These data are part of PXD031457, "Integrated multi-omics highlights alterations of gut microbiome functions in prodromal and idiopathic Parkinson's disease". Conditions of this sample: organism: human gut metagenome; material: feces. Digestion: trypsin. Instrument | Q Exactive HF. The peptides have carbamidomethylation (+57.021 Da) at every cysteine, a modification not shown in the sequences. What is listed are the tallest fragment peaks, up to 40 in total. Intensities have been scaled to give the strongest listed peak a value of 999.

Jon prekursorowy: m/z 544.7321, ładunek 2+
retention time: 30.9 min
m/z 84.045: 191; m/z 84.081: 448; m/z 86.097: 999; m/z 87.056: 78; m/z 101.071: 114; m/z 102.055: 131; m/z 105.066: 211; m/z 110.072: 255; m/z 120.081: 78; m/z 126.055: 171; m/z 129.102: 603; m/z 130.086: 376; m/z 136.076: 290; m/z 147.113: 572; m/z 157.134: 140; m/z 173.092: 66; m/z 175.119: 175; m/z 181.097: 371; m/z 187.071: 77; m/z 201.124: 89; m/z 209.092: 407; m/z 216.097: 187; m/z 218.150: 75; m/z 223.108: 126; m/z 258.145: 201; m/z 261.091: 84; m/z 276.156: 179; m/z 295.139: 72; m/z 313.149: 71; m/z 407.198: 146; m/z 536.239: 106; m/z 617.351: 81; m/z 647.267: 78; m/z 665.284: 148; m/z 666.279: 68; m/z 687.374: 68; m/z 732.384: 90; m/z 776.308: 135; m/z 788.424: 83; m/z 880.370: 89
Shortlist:
  [Gln->pyro-Glu]-QPSQEEMEK (confidence 99%)
Mods: cyclisation to pyroglutamate on the N-terminus
Molecular formula: C44H69N11O19S
Mass error: +0.4 ppm
Matched intensity: 56%
Bonds covered: 6 of 8
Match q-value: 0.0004
Residues whose order the peaks leave open: Q1-P2, S3-Q4
Peak assignments:
84.045 → a1
84.081 → immonium K-NH3
101.071 → immonium Q
102.055 → immonium E
129.102 → y1-H2O
130.086 → y1-NH3
147.113 → y1
181.097 → a2
209.092 → b2
258.145 → y2-H2O
276.156 → y2
295.139 → int PSQ-H2O
313.149 → int PSQ
407.198 → y3
536.239 → y4
647.267 → y5-H2O
665.284 → y5
776.308 → y6-NH3
880.370 → y7